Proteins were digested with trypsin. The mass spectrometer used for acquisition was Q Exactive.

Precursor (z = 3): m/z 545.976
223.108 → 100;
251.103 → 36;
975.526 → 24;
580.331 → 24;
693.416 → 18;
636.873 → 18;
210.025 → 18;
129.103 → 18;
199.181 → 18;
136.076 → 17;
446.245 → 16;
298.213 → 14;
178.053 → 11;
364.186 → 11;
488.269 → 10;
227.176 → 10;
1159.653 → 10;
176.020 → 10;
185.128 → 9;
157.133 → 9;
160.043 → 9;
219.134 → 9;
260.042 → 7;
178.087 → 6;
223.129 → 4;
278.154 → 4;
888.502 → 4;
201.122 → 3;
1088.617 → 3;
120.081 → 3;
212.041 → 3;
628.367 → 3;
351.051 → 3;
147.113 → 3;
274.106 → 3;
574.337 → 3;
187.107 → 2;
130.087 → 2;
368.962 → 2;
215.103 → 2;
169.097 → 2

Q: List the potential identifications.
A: SYLIAISGEKKPAMK
Certainty: secure

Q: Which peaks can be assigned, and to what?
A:
y1: 147.11
y2: 278.15
y4: 446.25
y5: 574.34
y8: 888.50
y9: 975.53
y9(2+): 488.27
y10: 1088.62
y11: 1159.65
y11(2+): 580.33
y12(2+): 636.87
y13(2+): 693.42
b2: 251.10
b3: 364.19
y1-H2O: 129.10
y1-NH3: 130.09
a2: 223.11
int(IA-CO): 157.13
int(PA): 169.10
int(IA): 185.13
int(LI-CO): 199.18
int(IS): 201.12
int(LI): 227.18
int(SGE): 274.11
int(LIA): 298.21
Imm-Y: 136.08